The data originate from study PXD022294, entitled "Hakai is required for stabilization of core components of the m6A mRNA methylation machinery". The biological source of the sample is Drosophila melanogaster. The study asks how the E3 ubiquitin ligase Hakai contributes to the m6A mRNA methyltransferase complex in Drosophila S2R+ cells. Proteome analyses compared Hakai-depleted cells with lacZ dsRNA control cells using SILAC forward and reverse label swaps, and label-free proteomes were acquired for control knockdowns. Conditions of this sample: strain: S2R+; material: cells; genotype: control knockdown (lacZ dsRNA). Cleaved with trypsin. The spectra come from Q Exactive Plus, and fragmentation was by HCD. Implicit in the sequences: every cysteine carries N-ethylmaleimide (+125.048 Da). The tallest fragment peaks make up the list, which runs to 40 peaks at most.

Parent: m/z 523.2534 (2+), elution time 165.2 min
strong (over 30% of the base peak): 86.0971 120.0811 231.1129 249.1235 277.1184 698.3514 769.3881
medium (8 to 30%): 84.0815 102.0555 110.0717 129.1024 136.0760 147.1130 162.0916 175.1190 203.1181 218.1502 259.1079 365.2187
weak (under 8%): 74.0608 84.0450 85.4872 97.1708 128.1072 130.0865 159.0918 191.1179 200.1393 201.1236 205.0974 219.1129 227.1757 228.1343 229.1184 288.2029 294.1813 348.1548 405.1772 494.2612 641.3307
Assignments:
84.0450 → immonium E-H2O
84.0815 → immonium K-NH3
102.0555 → a1
120.0811 → immonium F
129.1024 → y1-H2O
130.0865 → y1-NH3
147.1130 → y1
191.1179 → FA-CO internal
200.1393 → y2-H2O
201.1236 → y2-NH3
205.0974 → GF internal
218.1502 → y2
219.1129 → FA internal
249.1235 → a2
259.1079 → b2-H2O
277.1184 → b2
348.1548 → b3
365.2187 → y3
405.1772 → b4
494.2612 → y4
641.3307 → y5
698.3514 → y6
769.3881 → y7
Candidate sequences:
1) (ac)-SFAGFEFAK | 0.90
Mods: acetylation on the N-terminus
Elemental formula: C51H68N10O14
Precursor mass error: +0.6 ppm
Bond coverage: 7 of 8
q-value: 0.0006
Protein: Protein DEK (Dek, Q8T0D3)
Protein positions: 268-276
Residues the ladder does not order: S1-F2